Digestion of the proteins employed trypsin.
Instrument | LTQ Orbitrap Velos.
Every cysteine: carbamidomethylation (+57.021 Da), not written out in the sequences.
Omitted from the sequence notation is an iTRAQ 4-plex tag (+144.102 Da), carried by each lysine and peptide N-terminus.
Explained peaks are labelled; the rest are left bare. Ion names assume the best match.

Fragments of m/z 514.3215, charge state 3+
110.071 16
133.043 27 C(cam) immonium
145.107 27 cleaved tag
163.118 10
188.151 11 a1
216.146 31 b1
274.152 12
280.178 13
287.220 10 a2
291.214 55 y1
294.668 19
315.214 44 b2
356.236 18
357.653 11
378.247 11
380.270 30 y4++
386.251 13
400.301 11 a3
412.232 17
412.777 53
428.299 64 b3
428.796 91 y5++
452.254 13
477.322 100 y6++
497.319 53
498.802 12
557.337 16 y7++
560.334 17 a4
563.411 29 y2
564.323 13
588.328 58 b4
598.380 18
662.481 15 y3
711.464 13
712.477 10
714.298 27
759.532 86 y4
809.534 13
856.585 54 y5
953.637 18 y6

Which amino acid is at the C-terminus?
It is lysine (K).

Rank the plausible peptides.
AVLCPPPVKK (prob. 99%)

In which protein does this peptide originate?
Ras-related C3 botulinum toxin substrate 1 (RAC1, P63000), residues 175 to 184; the same sequence is also encoded elsewhere (other genes: 1).